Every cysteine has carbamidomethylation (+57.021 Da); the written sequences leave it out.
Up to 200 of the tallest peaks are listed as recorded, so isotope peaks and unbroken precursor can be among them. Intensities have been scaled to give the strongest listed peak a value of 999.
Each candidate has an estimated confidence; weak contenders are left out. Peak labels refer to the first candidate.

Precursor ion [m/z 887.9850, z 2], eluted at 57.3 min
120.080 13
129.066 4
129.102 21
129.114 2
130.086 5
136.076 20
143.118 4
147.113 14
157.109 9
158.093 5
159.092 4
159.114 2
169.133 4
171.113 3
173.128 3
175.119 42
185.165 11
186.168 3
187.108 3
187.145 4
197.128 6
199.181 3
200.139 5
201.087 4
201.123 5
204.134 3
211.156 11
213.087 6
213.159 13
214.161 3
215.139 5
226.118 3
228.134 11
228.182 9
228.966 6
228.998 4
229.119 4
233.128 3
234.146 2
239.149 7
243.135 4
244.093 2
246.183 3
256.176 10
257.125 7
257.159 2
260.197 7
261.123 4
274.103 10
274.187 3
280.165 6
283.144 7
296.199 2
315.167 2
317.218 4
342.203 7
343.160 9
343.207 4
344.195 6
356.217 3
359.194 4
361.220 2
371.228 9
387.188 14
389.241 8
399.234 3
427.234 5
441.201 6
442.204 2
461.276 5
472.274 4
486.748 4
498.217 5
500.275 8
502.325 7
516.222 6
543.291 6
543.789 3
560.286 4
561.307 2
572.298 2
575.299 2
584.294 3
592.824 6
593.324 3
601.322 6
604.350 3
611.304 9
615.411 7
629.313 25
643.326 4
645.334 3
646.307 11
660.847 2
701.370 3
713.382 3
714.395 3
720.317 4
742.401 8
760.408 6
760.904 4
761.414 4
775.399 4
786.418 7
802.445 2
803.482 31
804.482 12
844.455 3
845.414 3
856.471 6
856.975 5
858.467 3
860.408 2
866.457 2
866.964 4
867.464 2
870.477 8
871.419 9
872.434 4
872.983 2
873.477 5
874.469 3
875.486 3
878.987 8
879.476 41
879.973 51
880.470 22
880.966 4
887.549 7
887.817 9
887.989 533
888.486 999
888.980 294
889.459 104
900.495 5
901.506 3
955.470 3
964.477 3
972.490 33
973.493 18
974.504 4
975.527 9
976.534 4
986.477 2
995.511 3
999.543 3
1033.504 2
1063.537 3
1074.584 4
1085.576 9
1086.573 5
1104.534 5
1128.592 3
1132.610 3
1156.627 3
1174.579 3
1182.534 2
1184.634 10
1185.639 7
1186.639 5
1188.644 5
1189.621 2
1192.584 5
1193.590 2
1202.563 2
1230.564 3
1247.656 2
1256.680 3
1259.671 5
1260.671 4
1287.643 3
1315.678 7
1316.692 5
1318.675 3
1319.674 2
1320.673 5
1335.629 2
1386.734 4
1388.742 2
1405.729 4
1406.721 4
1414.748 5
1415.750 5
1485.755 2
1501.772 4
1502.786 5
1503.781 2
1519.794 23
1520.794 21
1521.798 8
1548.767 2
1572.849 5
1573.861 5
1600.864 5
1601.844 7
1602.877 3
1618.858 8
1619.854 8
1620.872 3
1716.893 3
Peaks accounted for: 175.12 -> y1, 274.19 -> y2, 361.22 -> y3, 803.48 -> y7, 975.53 -> y9, 1074.58 -> y10, 1188.64 -> y11, 1259.67 -> y12, 1519.79 -> y14, 760.41 -> y14++, 1618.86 -> y15, 256.18 -> b2, 701.37 -> b6, 972.49 -> b9, 486.75 -> b9++, 1085.58 -> b10, 543.29 -> b10++, 1184.63 -> b11, 592.82 -> b11++, 1315.68 -> b12, 1414.75 -> b13, 1501.77 -> b14, 1600.86 -> b15, 157.11 -> y1-H2O, 158.09 -> y1-NH3, 257.16 -> y2-NH3, 343.21 -> y3-H2O, 344.20 -> y3-NH3, 900.50 -> y8-H2O, 1405.73 -> y13-NH3, 1601.84 -> y15-NH3, 239.15 -> b2-NH3, 955.47 -> b9-NH3, 129.11 -> a1, 228.18 -> a2, 1572.85 -> a15, 878.99 -> parent-H2O++, 879.48 -> parent-NH3++, 887.99 -> parent++, 159.11 -> internal VS-CO, 169.13 -> internal VP-CO, 185.17 -> internal LV-CO, 187.11 -> internal VS, 197.13 -> internal VP, 201.12 -> internal DL-CO, 213.16 -> internal LV, 229.12 -> internal DL, 233.13 -> internal PY-CO, 261.12 -> internal PY, 136.08 -> imm(Y), 186.17 -> internal LV-CO isotope, 214.16 -> internal LV isotope, 543.79 -> b10++ isotope, 593.32 -> b11++ isotope, 760.90 -> y14++ isotope, 804.48 -> y7 isotope, 879.97 -> parent-NH3++ isotope, 880.47 -> parent-NH3++ 2nd isotope, 880.97 -> parent-NH3++ 3rd isotope, 888.49 -> parent++ isotope, 888.98 -> parent++ 2nd isotope, 901.51 -> y8-H2O isotope, 973.49 -> b9 isotope, 974.50 -> b9 2nd isotope, 976.53 -> y9 isotope, 1086.57 -> b10 isotope, 1185.64 -> b11 isotope, 1186.64 -> b11 2nd isotope, 1260.67 -> y12 isotope, 1316.69 -> b12 isotope, 1406.72 -> y13-NH3 isotope, 1415.75 -> b13 isotope, 1502.79 -> b14 isotope, 1503.78 -> b14 2nd isotope, 1520.79 -> y14 isotope, 1521.80 -> y14 2nd isotope, 1573.86 -> a15 isotope, 1619.85 -> y15 isotope
Rank 1: RVPYANVGDLVMVSVR, probability 99%
Modifications: none | Theoretical neutral mass: 1773.9560 Da | Backbone bonds with an ion: 13 of 15 | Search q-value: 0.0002 | Measured neutral mass: 1773.955 Da | Residues whose order the peaks leave open: P3-Y4, G8-D9

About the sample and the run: Experimental condition: organism: Metallosphaera javensis and Candidatus Micrarchaeota ARM-1; material: whole cells; treatment: co-culture with symbiont ARM-1. Proteolytic enzyme: trypsin. Setup: Orbitrap Exploris 480, HCD.